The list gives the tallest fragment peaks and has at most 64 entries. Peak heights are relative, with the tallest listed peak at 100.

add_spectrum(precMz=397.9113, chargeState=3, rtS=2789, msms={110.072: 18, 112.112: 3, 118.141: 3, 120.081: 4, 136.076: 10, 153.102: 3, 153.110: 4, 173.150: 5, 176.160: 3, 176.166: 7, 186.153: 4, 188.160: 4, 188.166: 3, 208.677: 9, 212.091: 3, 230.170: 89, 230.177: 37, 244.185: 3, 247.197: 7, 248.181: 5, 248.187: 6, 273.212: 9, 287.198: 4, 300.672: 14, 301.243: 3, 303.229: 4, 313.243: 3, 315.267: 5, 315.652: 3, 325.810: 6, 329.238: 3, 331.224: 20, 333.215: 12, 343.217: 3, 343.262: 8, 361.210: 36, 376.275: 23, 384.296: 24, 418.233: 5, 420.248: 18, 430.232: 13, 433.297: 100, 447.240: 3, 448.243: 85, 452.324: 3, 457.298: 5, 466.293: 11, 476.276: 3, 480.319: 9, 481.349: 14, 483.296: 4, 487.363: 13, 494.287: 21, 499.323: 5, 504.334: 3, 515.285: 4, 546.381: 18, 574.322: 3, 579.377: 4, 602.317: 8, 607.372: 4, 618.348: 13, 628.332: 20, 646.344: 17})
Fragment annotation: 376.275 is y1+ +K[+229.1629], 433.297 is y2+ +G, 546.381 is y3+ +I, 361.210 is b1+ +[+229.1629]-M, 448.243 is b2+ +S, 646.344 is b4+ +PT, 430.232 is b2-H2O+, 628.332 is b4-H2O+, 333.215 is a1+, 420.248 is a2+, 618.348 is a4+, 230.170 is whole tag
Likeliest peptide: [+229.1629]-MSPTIGK[+229.1629] (very likely)
Modified residues: a TMT 6/10/11-plex tag on the N-terminus and a TMT 6/10/11-plex tag on K7
Chemical formula: C47[13C]8H96N10[15N]2O14S
Monoisotopic mass: 1190.7099 Da
Precursor error: +1.8 ppm
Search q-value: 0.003
Protein: Exosome RNA helicase MTR4 (MTREX, P42285)
Residues: 543-549
Organism: Homo sapiens
Precursor neutral mass: 1190.712 Da
Residues the ladder does not order: P3-T4

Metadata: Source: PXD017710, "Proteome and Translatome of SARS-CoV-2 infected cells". The sample was obtained from Homo sapiens. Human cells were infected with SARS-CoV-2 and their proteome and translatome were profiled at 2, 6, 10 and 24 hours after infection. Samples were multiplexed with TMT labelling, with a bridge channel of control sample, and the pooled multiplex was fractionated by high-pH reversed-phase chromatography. Sample details: run type: fraction series; material: cells; fraction: 6. Enzymatic digestion was performed using trypsin. Fragmentation was carried out by HCD, with Q Exactive HF as the instrument.